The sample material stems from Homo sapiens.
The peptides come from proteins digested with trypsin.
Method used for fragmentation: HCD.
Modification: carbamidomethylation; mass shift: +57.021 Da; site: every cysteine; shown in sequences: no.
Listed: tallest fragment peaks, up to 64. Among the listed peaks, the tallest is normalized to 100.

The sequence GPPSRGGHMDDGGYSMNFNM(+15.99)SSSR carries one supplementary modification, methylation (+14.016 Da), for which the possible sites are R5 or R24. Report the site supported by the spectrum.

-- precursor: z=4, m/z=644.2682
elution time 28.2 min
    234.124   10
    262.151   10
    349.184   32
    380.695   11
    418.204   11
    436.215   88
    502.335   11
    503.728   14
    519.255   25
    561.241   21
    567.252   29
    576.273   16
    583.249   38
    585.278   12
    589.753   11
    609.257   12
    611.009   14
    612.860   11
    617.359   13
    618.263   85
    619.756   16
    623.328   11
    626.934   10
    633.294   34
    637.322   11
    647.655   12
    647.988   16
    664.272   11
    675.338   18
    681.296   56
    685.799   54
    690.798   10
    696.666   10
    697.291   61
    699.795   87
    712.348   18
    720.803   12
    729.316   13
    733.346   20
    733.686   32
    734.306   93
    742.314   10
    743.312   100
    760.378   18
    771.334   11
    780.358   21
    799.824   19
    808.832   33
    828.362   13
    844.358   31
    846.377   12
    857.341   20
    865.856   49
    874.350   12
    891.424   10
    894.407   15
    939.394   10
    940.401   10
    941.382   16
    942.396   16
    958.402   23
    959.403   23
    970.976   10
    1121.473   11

A fit to y4+ at 436.215, b14++ at 699.795 and b15++ at 743.312 is obtained with R5 and not with R24. So it is R5: GPPSR(+14.02)GGHMDDGGYSMNFNM(+15.99)SSSR.

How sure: confident, 99%
Ions assigned:
234.124  b3-H2O+
262.151  y2+
349.184  y3+
380.695  b8++
418.204  y4-H2O+
436.215  y4+
503.728  b10++
519.255  y5-CH4SO+
561.241  b11++
583.249  y5+
589.753  b12++
609.257  b13-H2O++
618.263  b13++
623.328  b7+
633.294  y6-CH4SO+
697.291  y6+
699.795  b14++
734.306  b15-H2O++
743.312  b15++
760.378  b8+
780.358  y7-CH4SO+
799.824  b16-H2O++
808.832  b16++
844.358  y7+
857.341  b17-NH3++
865.856  b17++
891.424  b9+
894.407  y8-CH4SO+
939.394  b18++
940.401  y8-H2O+
941.382  y8-NH3+
958.402  y8+
959.403  y8+ M+1
1121.473  b11+